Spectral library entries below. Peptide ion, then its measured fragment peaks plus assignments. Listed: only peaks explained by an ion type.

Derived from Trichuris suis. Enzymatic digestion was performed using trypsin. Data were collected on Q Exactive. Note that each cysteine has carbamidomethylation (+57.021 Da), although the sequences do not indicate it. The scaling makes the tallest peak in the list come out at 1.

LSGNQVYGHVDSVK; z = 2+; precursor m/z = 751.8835
110.072 = 0.797 [Imm-H]
129.102 = 0.668 [y(1)-H2O]
130.087 = 0.368 [y(1)-NH3]
136.076 = 0.101 [Imm-Y]
145.062 = 0.047 [int SG]
147.113 = 0.519 [y(1)]
172.072 = 0.067 [int GN]
173.129 = 0.142 [a(2)]
183.114 = 0.062 [b(2)-H2O]
201.124 = 0.191 [b(2)]
209.141 = 0.071 [int HV-CO]
228.172 = 0.067 [y(2)-H2O]
237.135 = 0.059 [int HV]
240.135 = 0.086 [b(3)-H2O]
243.110 = 0.111 [int NQ]
246.181 = 0.208 [y(2)]
259.103 = 0.115 [int SGN]
300.130 = 0.117 [int GNQ]
333.215 = 0.176 [y(3)]
344.194 = 0.051 [a(4)]
354.180 = 0.067 [b(4)-H2O]
358.153 = 0.074 [int YGH]
372.187 = 0.118 [b(4)]
387.162 = 0.169 [int SGNQ]
409.185 = 0.065 [int GHVD]
448.241 = 0.239 [y(4)]
457.221 = 0.102 [int VYGH]
483.219 = 0.146 [b(5)-NH3]
500.245 = 0.105 [b(5)]
547.308 = 0.192 [y(5)]
557.293 = 0.057 [y(10)-H2O(2+)]
557.785 = 0.077 [y(10)-NH3(2+)]
582.288 = 0.060 [b(6)-NH3]
651.829 = 0.082 [y(12)(2+)]
684.371 = 0.186 [y(6)]
686.832 = 0.064 [y(13)-NH3(2+)]
695.346 = 0.116 [y(13)(2+)]
724.357 = 0.046 [y(7)-NH3]
741.390 = 0.499 [y(7)]
886.445 = 0.062 [y(8)-H2O]
904.453 = 1.000 [y(8)]
956.460 = 0.054 [b(9)]
1003.519 = 0.420 [y(9)]
1114.557 = 0.103 [y(10)-NH3]
1131.594 = 0.066 [y(10)]
How sure: very high

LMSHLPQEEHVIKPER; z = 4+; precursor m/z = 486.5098
175.119 = 0.519 [y(1)]
217.137 = 0.239 [a(2)]
320.174 = 0.073 [int SHL-H2O]
338.129 = 0.199 [int MSH-H2O]
338.182 = 0.292 [int SHL]
355.161 = 0.112 [int PQE]
356.137 = 0.354 [int MSH]
366.178 = 0.075 [int EHV]
384.190 = 0.080 [y(3)-NH3]
401.215 = 0.486 [y(3)]
439.763 = 0.108 [y(7)(2+)]
441.227 = 0.134 [a(4)]
451.210 = 0.059 [b(4)-H2O]
454.578 = 0.101 [y(11)(3+)]
469.223 = 0.223 [b(4)]
484.205 = 0.155 [int PQEE]
504.285 = 0.070 [y(8)(2+)]
529.310 = 0.386 [y(4)]
559.800 = 0.061 [y(9)-H2O(2+)]
560.299 = 0.063 [y(9)-NH3(2+)]
566.971 = 0.071 [y(14)(3+)]
568.808 = 0.065 [y(9)(2+)]
593.270 = 0.070 [b(10)-NH3(2+)]
601.782 = 0.042 [b(10)(2+)]
621.261 = 0.206 [int PQEEH]
623.833 = 0.109 [y(10)-H2O(2+)]
624.324 = 0.204 [y(10)-NH3(2+)]
632.835 = 0.079 [y(10)(2+)]
642.393 = 0.726 [y(5)]
672.853 = 0.048 [y(11)-NH3(2+)]
681.362 = 1.000 [y(11)(2+)]
720.327 = 0.174 [int PQEEHV]
728.906 = 0.059 [y(12)-H2O(2+)]
737.908 = 0.204 [y(12)(2+)]
741.463 = 0.373 [y(6)]
878.520 = 0.229 [y(7)]
1007.563 = 0.143 [y(8)]
1136.608 = 0.163 [y(9)]
How sure: very high

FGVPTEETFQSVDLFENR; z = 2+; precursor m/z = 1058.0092
171.113 = 0.240 [int PT-CO]
175.119 = 0.192 [y(1)]
181.097 = 0.239 [int PT-H2O]
199.108 = 0.289 [int PT]
205.097 = 0.280 [b(2)]
213.087 = 0.075 [int TE-H2O]
231.098 = 0.100 [int TE]
241.083 = 0.056 [int EE-H2O]
259.093 = 0.073 [int EE]
272.135 = 0.061 [y(2)-NH3]
289.162 = 0.379 [y(2)]
304.166 = 0.069 [b(3)]
310.140 = 0.330 [int PTE-H2O]
328.150 = 0.255 [int PTE]
342.129 = 0.085 [int TEE-H2O]
360.139 = 0.128 [int TEE]
376.185 = 0.106 [int DLF]
418.205 = 0.265 [y(3)]
457.193 = 0.398 [int PTEE]
548.247 = 0.057 [y(4)-NH3]
558.241 = 0.216 [int PTEET]
565.274 = 0.371 [y(4)]
678.358 = 0.786 [y(5)]
705.307 = 0.115 [int PTEETF]
776.365 = 0.051 [y(6)-NH3]
793.383 = 0.569 [y(6)]
892.450 = 0.309 [y(7)]
897.425 = 0.096 [y(15)-H2O(2+)]
897.920 = 0.130 [y(15)-NH3(2+)]
906.425 = 0.154 [y(15)(2+)]
979.485 = 1.000 [y(8)]
1089.537 = 0.114 [y(9)-H2O]
1090.519 = 0.307 [y(9)-NH3]
1107.542 = 0.567 [y(9)]
1254.612 = 0.691 [y(10)]
1338.628 = 0.100 [y(11)-NH3]
1355.657 = 0.715 [y(11)]
1466.704 = 0.108 [y(12)-H2O]
1467.688 = 0.102 [y(12)-NH3]
1484.703 = 0.415 [y(12)]
1613.744 = 0.292 [y(13)]
1714.787 = 0.206 [y(14)]
1794.804 = 0.058 [y(15)-NH3]
How sure: very high

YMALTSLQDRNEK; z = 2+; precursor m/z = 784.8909
112.088 = 0.052 [Imm-R-NH3]
129.102 = 0.539 [y(1)-H2O]
130.087 = 0.229 [y(1)-NH3]
136.076 = 0.482 [Imm-Y]
147.113 = 0.268 [y(1)]
157.134 = 0.084 [int AL-CO]
185.128 = 0.073 [int AL]
197.129 = 0.043 [int LT-H2O]
203.086 = 0.083 [int MA]
215.140 = 0.047 [int LT]
258.146 = 0.088 [y(2)-H2O]
267.116 = 0.932 [a(2)]
268.166 = 0.044 [int ALT-H2O]
286.177 = 0.066 [int ALT]
295.111 = 0.924 [b(2)]
316.169 = 0.067 [int MAL]
366.148 = 0.818 [b(3)]
373.210 = 0.103 [int ALTS]
451.239 = 0.055 [a(4)]
479.233 = 0.041 [b(4)]
529.273 = 0.041 [y(4)-NH3]
545.778 = 0.138 [y(9)(2+)]
546.299 = 0.304 [y(4)]
602.321 = 0.134 [y(10)(2+)]
628.836 = 0.058 [y(11)-H2O(2+)]
637.838 = 0.246 [y(11)(2+)]
644.302 = 0.046 [y(5)-NH3]
649.298 = 0.039 [b(6)-H2O]
661.324 = 0.147 [y(5)]
703.362 = 0.118 [y(12)(2+)]
771.375 = 0.054 [y(6)-H2O]
772.360 = 0.079 [y(6)-NH3]
789.384 = 0.262 [y(6)]
885.446 = 0.049 [y(7)-NH3]
902.470 = 0.229 [y(7)]
989.501 = 0.642 [y(8)]
1072.529 = 0.098 [y(9)-H2O]
1073.532 = 0.145 [y(9)-NH3]
1090.550 = 1.000 [y(9)]
1186.601 = 0.049 [y(10)-NH3]
1203.631 = 0.302 [y(10)]
1256.664 = 0.084 [y(11)-H2O]
1274.670 = 0.564 [y(11)]
How sure: very high